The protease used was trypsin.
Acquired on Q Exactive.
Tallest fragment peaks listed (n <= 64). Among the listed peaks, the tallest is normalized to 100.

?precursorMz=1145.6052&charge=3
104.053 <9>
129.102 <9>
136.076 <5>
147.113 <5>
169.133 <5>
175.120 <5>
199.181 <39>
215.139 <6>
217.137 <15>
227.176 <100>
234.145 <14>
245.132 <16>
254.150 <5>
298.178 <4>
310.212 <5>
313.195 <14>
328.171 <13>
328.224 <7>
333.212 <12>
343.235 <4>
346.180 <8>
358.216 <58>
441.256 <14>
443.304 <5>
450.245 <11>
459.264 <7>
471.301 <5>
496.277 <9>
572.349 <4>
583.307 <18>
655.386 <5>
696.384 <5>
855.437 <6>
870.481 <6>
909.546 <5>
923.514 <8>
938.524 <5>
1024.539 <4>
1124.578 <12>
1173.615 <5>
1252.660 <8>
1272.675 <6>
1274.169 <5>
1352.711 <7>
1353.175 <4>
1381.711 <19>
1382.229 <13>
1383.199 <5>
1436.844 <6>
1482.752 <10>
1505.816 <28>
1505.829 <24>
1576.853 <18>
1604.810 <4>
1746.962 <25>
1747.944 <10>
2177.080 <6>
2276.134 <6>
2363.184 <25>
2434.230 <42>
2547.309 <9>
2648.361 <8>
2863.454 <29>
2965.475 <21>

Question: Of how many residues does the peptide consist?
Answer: 34 residues.

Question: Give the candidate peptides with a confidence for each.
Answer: LLMLTTGGTIASVEGEN[+0.9840]GLAPGVKADELLSYVSK [0.90]

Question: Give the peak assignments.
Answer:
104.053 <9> M immonium
129.102 <9> y1-H2O
136.076 <5> Y immonium
147.113 <5> y1
169.133 <5> unknown
175.120 <5> unknown
199.181 <39> a2
215.139 <6> internal-LT
217.137 <15> internal-LM-CO
227.176 <100> b2
234.145 <14> y2
245.132 <16> internal-LM
254.150 <5> internal-PGV
298.178 <4> unknown
310.212 <5> unknown
313.195 <14> unknown
328.171 <13> unknown
328.224 <7> unknown
333.212 <12> y3
343.235 <4> unknown
346.180 <8> internal-MLT
358.216 <58> b3
441.256 <14> unknown
443.304 <5> a4
450.245 <11> unknown
459.264 <7> internal-LMLT
471.301 <5> b4
496.277 <9> y4
572.349 <4> b5
583.307 <18> y5
655.386 <5> b6-H2O
696.384 <5> y6
855.437 <6> unknown
870.481 <6> b9-H2O
909.546 <5> unknown
923.514 <8> unknown
938.524 <5> y8
1024.539 <4> y20(2+)
1124.578 <12> y10
1173.615 <5> unknown
1252.660 <8> y11
1272.675 <6> unknown
1274.169 <5> y25(2+)
1352.711 <7> unknown
1353.175 <4> y27(2+)
1381.711 <19> y28(2+)
1382.229 <13> unknown
1383.199 <5> unknown
1436.844 <6> unknown
1482.752 <10> y30(2+)
1505.816 <28> y14
1505.829 <24> unknown
1576.853 <18> y15
1604.810 <4> y32(2+)
1746.962 <25> y17
1747.944 <10> unknown
2177.080 <6> y21
2276.134 <6> y22
2363.184 <25> y23
2434.230 <42> y24
2547.309 <9> y25
2648.361 <8> y26
2863.454 <29> y29
2965.475 <21> unknown

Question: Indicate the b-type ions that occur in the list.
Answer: b2, b3, b4 and b5.

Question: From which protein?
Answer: L-asparaginase 1 (ansA, P26900), residues 4 to 37.

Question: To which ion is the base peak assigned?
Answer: The ion b2 accounts for m/z 227.176: the first 2 residues (LL), charge 1+.